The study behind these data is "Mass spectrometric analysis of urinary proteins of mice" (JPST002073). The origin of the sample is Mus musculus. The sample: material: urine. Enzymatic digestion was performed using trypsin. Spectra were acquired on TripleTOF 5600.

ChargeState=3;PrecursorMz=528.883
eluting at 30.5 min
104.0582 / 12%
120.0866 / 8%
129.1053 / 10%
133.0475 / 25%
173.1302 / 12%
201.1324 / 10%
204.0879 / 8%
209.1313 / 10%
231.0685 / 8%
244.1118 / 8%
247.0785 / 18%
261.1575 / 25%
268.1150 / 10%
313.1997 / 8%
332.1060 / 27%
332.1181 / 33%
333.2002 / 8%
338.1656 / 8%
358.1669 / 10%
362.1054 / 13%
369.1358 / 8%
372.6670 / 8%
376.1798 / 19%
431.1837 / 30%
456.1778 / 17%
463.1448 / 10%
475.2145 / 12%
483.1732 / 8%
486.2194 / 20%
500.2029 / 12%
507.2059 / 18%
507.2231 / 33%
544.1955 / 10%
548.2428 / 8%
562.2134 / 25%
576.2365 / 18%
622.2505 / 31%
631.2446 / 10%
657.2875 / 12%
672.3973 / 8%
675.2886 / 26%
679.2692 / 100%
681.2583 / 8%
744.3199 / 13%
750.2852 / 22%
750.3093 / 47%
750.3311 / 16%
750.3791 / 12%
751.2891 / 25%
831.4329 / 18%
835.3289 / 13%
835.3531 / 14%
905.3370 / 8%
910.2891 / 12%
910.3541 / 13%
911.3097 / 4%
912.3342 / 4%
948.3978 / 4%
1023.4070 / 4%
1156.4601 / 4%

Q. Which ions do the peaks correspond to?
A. 261.1575 = y3 +GGK; 376.1798 = y4 +D; 507.2231 = y5 +M; 622.2505 = y6 +D; 679.2692 = y7 +G; 750.3093 = y8 +A; 910.3541 = y9 +C(+57.02); 1023.4070 = y10 +L; 431.1837 = b4; 562.2134 = b5 +M; 675.2886 = b6 +L; 835.3289 = b7 +C(+57.02); 358.1669 = y4-H2O; 657.2875 = b6-H2O; 173.1302 = a2; 332.1060 = int. TDD; 463.1448 = int. TDDM

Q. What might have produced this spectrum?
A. VTDDMLC(+57.02)AGDMDGGK, 0.99